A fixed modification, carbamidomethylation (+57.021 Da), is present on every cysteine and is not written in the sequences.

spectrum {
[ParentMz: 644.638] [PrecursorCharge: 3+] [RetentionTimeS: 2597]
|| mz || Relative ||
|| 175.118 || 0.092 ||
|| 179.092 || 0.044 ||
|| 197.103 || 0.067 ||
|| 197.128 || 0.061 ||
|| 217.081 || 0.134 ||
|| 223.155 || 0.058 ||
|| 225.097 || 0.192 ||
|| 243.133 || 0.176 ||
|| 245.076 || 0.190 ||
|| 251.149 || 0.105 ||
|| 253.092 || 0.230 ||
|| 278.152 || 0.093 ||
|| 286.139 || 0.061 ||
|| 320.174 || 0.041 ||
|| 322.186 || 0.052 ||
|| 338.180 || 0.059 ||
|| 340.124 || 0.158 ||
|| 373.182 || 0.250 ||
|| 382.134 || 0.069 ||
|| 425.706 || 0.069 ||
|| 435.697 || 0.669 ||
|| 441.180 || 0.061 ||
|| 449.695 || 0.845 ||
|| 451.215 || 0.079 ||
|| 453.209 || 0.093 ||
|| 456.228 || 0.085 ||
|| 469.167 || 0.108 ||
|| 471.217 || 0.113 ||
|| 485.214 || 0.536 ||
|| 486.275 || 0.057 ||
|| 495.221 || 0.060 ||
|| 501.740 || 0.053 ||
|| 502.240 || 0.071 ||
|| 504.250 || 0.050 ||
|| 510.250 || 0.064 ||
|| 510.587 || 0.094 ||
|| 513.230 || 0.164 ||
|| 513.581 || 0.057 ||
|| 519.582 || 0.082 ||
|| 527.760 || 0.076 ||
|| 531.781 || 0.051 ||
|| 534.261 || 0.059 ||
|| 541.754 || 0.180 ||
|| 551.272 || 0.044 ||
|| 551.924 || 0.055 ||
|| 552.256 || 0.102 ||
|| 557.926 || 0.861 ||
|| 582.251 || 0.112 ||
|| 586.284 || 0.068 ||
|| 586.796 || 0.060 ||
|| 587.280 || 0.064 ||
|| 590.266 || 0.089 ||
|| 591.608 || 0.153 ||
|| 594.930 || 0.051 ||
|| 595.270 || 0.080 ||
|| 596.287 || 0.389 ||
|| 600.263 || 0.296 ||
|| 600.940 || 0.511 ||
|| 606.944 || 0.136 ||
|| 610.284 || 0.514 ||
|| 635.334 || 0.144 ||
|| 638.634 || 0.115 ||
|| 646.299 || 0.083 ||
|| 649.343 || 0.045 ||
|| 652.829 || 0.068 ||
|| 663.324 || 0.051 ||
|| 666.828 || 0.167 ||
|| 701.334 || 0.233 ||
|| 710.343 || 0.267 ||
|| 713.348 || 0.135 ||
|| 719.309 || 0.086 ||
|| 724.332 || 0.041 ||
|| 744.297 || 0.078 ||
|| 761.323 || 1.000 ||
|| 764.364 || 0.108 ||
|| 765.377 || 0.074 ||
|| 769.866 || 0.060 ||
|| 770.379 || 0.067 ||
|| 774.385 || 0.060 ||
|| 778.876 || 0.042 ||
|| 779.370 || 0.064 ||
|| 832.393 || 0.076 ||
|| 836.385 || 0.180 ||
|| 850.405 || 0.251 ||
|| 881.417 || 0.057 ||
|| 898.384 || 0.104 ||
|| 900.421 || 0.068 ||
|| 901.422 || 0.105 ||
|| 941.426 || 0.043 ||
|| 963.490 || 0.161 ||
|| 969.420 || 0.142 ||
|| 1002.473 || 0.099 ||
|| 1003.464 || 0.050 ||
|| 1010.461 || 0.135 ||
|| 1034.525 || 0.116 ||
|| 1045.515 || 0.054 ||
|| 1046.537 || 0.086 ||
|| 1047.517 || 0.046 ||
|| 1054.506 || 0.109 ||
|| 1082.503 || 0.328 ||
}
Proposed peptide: RTDLCDHALHISHDEL (confidence 99%)
Mods: only the fixed ones
Elemental formula: C80H126N26O28S
Calculated monoisotopic mass: 1930.8956 Da
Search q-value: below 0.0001
Source protein: Protein canopy homolog 2 (CNPY2, Q9Y2B0)
Species: Homo sapiens
Residues the ladder does not order: R1-D3, L4-C5, E15-L16
Labelled peaks:
197.103	internal-SH-28
217.081	internal-TD
223.155	internal-LH-28
225.097	internal-SH
243.133	y(2)-18
245.076	internal-DE
251.149	internal-LH
253.092	internal-DH
320.174	internal-HIS-18
322.186	internal-HAL
338.180	internal-HIS
340.124	internal-SHD
373.182	b(3)
382.134	internal-HDE
425.706	y(7)^2+
441.180	b(7)-17^2+
449.695	b(7)^2+
453.209	internal-ISHD
469.167	internal-SHDE
485.214	b(8)^2+
495.221	y(4)-18
513.230	y(4)
541.754	b(9)^2+
582.251	y(5)-18
600.263	y(5)
610.284	b(10)^2+
638.634	prec-18^3+
646.299	b(5)
666.828	b(11)^2+
701.334	b(12)-18^2+
710.343	b(12)^2+
713.348	y(6)
744.297	b(6)-17
761.323	b(6)
769.866	b(13)-18^2+
778.876	b(13)^2+
779.370	b(13)^2+ isotope
832.393	y(7)-18
836.385	b(14)^2+
850.405	y(7)
898.384	b(7)
941.426	a(8)
963.490	y(8)
969.420	b(8)
1034.525	y(9)
1054.506	a(9)
1082.503	b(9)

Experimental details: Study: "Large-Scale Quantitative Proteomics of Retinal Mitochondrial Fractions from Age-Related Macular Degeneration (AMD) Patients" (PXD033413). The sample analysed here came from Homo sapiens. Sample details: material: retinal pigment epithelium, organelle-enriched fraction; clinical group: early AMD (Minnesota Grading System stage 2). Proteolytic enzyme: trypsin. Mass spectrometer used: Orbitrap Fusion Lumos.